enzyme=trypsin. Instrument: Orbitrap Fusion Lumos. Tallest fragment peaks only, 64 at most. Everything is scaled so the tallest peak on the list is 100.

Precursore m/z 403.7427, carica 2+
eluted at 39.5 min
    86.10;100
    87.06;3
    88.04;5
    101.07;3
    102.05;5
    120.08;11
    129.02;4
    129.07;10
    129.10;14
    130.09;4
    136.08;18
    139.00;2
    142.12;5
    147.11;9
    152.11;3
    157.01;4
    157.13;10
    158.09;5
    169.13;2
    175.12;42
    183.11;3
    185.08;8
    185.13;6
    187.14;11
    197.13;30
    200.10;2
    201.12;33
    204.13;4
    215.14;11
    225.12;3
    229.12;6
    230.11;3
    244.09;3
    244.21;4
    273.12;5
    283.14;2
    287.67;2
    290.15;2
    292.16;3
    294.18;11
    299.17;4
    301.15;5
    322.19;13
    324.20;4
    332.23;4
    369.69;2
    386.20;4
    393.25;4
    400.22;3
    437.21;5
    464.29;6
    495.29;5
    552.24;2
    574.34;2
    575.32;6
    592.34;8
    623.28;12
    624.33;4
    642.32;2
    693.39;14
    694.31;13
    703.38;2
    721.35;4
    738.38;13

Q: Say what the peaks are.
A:
- 147.11: y1
- 294.18: y2
- 393.25: y3
- 464.29: y4
- 592.34: y5
- 693.39: y6
- 215.14: b2
- 129.10: y1-H2O
- 130.09: y1-NH3
- 575.32: y5-NH3
- 197.13: b2-H2O
- 495.29: b5-H2O
- 187.14: a2
- 200.10: int QA
- 230.11: int TQ
- 299.17: int QAV
- 301.15: int TQA
- 400.22: int TQAV
- 86.10: imm. L/I
- 101.07: imm. Q
- 120.08: imm. F

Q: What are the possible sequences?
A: LTQAVFK, 99%

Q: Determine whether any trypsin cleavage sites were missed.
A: None.

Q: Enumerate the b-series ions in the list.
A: b2.

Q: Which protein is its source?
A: Actin-related protein 2/3 complex subunit 3 (EHI_174910, O15604), residues 159 to 165; the same sequence is also encoded elsewhere (other genes: 1).

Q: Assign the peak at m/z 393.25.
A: That's y3 at m/z 393.25, in other words the last 3 residues (VFK), charge 1+.